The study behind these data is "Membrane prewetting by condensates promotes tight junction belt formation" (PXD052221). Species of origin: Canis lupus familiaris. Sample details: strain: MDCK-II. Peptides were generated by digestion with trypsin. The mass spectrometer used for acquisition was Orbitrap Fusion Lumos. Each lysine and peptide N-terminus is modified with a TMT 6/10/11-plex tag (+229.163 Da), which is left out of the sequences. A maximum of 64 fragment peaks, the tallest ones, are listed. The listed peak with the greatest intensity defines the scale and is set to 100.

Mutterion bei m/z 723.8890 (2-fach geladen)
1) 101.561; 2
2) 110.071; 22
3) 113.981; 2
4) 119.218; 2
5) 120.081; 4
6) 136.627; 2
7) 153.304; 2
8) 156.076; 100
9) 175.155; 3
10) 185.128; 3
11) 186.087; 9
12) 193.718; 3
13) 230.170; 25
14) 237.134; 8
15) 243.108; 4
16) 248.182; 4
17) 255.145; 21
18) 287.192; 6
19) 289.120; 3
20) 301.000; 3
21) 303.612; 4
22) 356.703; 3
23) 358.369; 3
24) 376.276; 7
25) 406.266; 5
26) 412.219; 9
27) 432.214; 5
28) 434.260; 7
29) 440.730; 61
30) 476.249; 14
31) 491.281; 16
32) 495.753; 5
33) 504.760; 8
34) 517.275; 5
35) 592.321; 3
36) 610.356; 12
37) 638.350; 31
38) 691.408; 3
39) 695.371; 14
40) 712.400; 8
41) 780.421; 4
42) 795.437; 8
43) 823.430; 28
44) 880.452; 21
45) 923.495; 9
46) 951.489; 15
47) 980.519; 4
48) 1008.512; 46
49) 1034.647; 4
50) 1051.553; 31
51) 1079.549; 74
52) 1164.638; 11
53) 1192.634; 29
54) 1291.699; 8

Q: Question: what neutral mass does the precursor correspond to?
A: Neutral mass: 1445.763 Da; formula: (m/z − 1.00728) × 2.

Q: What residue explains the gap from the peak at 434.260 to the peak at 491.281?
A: A difference of 57.021 is observed; it matches glycine (G), residue mass 57.021.

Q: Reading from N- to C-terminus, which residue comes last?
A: Histidine, written H.

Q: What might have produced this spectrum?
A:
#1 GFGFGQGAGALVH | near certain, 99%

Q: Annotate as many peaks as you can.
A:
156.08 → y1
1079.55 → b10
1008.51 → b9
638.35 → b4
1051.55 → a10
1192.63 → b11
823.43 → b6
230.17 → whole tag
110.07 → Imm-H
880.45 → b7
255.15 → y2
491.28 → b3
951.49 → b8
695.37 → b5
610.36 → a4
1164.64 → a11
186.09 → GQ internal
923.50 → a8
1291.70 → b12
237.13 → y2-H2O
795.44 → a6
434.26 → b2
287.19 → b1
406.27 → a2
980.52 → a9
243.11 → GQG internal
120.08 → Imm-F
185.13 → AL internal

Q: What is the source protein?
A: Cysteine and glycine-rich protein 1 (CSRP1, A0A8I3P4V5), residues 323 to 335.